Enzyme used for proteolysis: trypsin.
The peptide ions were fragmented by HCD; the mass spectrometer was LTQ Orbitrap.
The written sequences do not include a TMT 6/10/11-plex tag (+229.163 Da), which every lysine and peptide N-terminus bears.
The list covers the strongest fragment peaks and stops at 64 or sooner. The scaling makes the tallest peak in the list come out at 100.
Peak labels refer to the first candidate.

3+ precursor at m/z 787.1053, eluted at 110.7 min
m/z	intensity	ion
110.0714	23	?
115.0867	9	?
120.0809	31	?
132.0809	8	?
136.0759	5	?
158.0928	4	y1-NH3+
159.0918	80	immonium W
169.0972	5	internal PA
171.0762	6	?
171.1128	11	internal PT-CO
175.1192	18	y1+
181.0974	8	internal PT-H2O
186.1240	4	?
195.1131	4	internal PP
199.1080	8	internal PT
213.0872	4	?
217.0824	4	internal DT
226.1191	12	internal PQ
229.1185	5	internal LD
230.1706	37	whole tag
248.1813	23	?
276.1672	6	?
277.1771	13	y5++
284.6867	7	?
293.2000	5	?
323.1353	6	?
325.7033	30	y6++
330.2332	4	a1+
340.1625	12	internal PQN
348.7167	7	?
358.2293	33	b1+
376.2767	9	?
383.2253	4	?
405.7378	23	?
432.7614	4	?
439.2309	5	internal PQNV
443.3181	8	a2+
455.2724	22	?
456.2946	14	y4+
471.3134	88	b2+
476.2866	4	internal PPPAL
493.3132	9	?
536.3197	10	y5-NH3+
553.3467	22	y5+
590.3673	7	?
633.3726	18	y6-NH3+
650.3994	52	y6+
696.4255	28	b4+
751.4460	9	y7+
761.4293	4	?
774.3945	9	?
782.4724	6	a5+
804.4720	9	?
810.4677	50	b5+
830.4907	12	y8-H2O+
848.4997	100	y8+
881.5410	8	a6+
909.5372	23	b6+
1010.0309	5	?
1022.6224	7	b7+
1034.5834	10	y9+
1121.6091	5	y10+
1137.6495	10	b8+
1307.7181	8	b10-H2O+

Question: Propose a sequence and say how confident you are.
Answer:
1) QLPQNVLDTSWPTPPPALR (confident)

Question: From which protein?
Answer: Unconventional myosin-Ic (MYO1C, O00159), residues 823 to 841.

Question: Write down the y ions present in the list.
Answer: y1, y4, y5, y6, y7, y8, y9 and y10.

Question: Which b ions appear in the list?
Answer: b1, b2, b4, b5, b6, b7 and b8.

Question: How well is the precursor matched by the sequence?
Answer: Error in ppm: +1.8 (calculated m/z 787.1039).